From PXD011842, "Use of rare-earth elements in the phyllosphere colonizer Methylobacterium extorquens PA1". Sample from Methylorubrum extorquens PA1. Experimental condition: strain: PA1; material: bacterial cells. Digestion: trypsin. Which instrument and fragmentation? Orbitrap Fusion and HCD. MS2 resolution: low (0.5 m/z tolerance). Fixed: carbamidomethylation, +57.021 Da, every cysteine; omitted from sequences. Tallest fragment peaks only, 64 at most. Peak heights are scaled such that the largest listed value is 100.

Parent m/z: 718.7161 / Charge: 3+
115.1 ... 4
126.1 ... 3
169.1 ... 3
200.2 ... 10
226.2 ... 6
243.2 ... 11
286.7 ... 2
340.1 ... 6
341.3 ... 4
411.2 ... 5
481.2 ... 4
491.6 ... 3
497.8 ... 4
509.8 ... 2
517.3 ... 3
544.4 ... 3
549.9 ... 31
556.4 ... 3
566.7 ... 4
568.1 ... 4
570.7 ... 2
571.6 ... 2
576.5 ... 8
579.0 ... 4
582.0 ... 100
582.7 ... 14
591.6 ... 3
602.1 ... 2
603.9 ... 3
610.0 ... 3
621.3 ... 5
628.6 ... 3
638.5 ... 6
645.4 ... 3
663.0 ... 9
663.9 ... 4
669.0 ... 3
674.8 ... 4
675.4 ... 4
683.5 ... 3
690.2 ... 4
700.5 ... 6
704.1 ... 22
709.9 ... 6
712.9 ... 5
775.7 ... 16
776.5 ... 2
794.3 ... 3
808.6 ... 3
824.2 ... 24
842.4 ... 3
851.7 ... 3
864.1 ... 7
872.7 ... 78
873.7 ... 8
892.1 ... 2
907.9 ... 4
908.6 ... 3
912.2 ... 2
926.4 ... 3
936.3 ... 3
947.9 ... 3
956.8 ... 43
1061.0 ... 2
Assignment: [+43.0058]-AQPAPPPQPAPGYARPSRPR
Estimated confidence: 0.40
Measured neutral mass: 2153.126 Da
Fragment assignments:
y10^2 579.0
y12^2 663.0
y14^2 775.7
y15^2 824.2
y15^3 549.9
y16^2 872.7
y16^3 582.0
y18^2 956.8
b1 115.1
b2 243.2
b3 340.1